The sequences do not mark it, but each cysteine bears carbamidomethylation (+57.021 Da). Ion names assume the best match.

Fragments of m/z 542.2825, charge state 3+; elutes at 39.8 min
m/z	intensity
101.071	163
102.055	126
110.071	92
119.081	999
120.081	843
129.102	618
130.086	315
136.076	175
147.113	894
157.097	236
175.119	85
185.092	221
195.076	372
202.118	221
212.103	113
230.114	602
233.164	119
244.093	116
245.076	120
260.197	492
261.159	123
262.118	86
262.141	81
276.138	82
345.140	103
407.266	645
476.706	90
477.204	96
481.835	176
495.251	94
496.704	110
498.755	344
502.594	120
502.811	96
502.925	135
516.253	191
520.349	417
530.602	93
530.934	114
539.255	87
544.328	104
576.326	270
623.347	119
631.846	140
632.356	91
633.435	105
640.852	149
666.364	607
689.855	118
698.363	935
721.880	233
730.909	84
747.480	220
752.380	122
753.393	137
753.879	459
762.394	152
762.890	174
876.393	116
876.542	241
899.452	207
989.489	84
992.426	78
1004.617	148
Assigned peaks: 147.11 (y1) | 260.20 (y2) | 407.27 (y3) | 520.35 (y4) | 633.44 (y5) | 747.48 (y6) | 1004.62 (y8) | 502.81 (y8^2+) | 576.33 (y9^2+) | 640.85 (y10^2+) | 698.36 (y11^2+) | 762.39 (y12^2+) | 230.11 (b2) | 345.14 (b3) | 496.70 (b8^2+) | 129.10 (y1-H2O) | 130.09 (y1-NH3) | 544.33 (y9-CH4SO^2+) | 631.85 (y10-H2O^2+) | 666.36 (y11-CH4SO^2+) | 689.86 (y11-NH3^2+) | 753.39 (y12-H2O^2+) | 753.88 (y12-NH3^2+) | 212.10 (b2-H2O) | 202.12 (a2) | 233.16 (internal IF-CO) | 244.09 (internal QD) | 245.08 (internal DE) | 261.16 (internal IF) | 276.14 (internal M(+15.99)K) | 101.07 (immonium Q) | 102.06 (immonium E) | 120.08 (immonium F) | 762.89 (y12^2+ isotope)
Call: TQDEM(+15.99)KENIIFLK
How sure: very strong, 99%
PTMs: oxidation on M5 | Chemical formula: C71H117N17O24S | Calculated mass: 1623.8178 Da | Bond coverage: 11 of 12 | Protein match: Protein mono-ADP-ribosyltransferase PARP9 (PARP9, Q8IXQ6) | Stretches of unproven order: K6-E7

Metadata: The biological material was derived from Homo sapiens. Digestion of the proteins employed trypsin. Fragmentation technique: HCD.